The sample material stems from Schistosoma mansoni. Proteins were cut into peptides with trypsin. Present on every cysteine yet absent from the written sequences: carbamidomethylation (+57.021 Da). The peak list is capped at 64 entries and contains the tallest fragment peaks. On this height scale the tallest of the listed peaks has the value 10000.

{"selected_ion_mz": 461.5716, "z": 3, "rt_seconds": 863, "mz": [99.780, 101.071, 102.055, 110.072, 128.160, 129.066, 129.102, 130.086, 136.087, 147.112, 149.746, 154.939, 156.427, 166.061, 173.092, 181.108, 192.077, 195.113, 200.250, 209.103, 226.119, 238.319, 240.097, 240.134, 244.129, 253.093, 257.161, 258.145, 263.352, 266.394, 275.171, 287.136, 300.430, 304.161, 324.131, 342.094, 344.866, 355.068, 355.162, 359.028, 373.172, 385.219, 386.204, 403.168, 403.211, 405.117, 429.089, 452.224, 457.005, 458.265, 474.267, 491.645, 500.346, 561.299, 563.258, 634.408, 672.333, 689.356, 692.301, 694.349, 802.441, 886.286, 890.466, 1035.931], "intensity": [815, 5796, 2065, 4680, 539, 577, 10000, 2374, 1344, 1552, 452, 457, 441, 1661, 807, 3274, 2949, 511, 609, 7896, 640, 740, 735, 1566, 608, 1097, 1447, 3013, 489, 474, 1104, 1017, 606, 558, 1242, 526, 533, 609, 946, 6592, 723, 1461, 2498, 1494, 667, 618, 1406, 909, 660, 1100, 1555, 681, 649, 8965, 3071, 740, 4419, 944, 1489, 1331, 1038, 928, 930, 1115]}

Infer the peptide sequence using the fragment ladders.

The neutral mass calculated from the precursor m/z 461.5716 and charge 3+ is 1381.693 Da.

y ladder, starting at 19.018 for water plus a proton, read from the C-terminus:
y1 147.112: +128.094 = K
y2 275.171: +128.059 = Q
y4 474.267: +199.096 = a gap that may be A + Q (this step gives no order)
y5 561.299: +87.032 = S
y6 689.356: +128.057 = Q
y7 802.441: +113.085 = L/I
Last y ion to MH+: 580.26 = residues not identified by this step

The b series is read from the N-terminus and starts from a proton (1.007):
b2 209.103: +208.096 = a gap that may be A + H (this step gives no order)
b3 324.131: +115.028 = D
b4 452.224: +128.093 = K
b6 694.349: +242.125 = a gap that may be E + L/I, or K + N (this step gives no order)

Between the cleavages of b 452.224 and y 802.441, by the precursor mass: 129.04 = E

Sequence with mass gaps: <gap 208.096>DKELQS<gap 199.096>QK. Each L may be isoleucine.

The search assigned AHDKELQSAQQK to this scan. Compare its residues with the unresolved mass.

- AH: calculated 208.096, observed 208.096
- AQ: calculated 199.096, observed 199.096
Whole peptide: calculated 1381.695 Da, measured 1381.693.

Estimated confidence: confident, 99%
Fragment annotation: {"imm Q": 101.071, "imm E": 102.055, "imm H": 110.072, "y1-H2O": 129.102, "y1-NH3": 130.086, "y1": 147.112, "a2": 181.108, "b2": 209.103, "int DK": 244.129, "int HD": 253.093, "y2-H2O": 257.161, "y2-NH3": 258.145, "y2": 275.171, "int QSA": 287.136, "b3": 324.131, "int DKE-H2O": 355.162, "int DKE": 373.172, "y3-H2O": 385.219, "y3-NH3": 386.204, "b4": 452.224, "y4": 474.267, "y5": 561.299, "b5-H2O": 563.258, "y6-NH3": 672.333, "y6": 689.356, "b6": 694.349, "y7": 802.441}